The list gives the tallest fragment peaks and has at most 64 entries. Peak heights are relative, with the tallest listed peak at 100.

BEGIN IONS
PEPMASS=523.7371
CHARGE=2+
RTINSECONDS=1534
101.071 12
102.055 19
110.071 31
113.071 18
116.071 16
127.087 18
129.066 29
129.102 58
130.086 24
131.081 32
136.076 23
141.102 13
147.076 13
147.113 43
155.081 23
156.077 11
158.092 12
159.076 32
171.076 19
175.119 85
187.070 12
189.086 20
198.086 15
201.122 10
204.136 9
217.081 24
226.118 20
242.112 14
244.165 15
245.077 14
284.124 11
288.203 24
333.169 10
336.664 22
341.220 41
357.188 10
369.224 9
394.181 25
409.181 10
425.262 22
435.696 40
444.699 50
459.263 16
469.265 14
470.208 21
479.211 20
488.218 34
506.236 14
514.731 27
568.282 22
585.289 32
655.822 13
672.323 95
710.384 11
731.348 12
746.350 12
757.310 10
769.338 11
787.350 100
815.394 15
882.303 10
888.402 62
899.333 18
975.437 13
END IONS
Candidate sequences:
1. ASTDSC[Carbamidomethyl]HLR 99%
Elemental formula: C40H67N15O16S
Theoretical neutral mass: 1045.4611 Da
Bond coverage: 8 of 8
Protein: CD48 antigen (Cd48, P18181)
Residues: 140-148
Order taken from the database: none
Fragment annotation: 787.350 = y6; 672.323 = y5; 175.119 = y1; 888.402 = y7; 444.699 = y7^2; 435.696 = y7-18^2; 488.218 = y8^2; 131.081 = a2; 159.076 = b2; 585.289 = y4; 110.071 = imm(H); 514.731 = precursor-18^2; 394.181 = y6^2; 288.203 = y2; 217.081 = internal TD; 425.262 = y3; 336.664 = y5^2; 479.211 = y8-18^2; 189.086 = internal ST; 171.076 = internal ST-18; 242.112 = b3-18; 975.437 = y8; 158.092 = y1-17; 769.338 = y6-18

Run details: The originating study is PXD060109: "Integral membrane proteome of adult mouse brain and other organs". Sampled organism(s): Mus musculus. The proteins underwent trypsin digestion.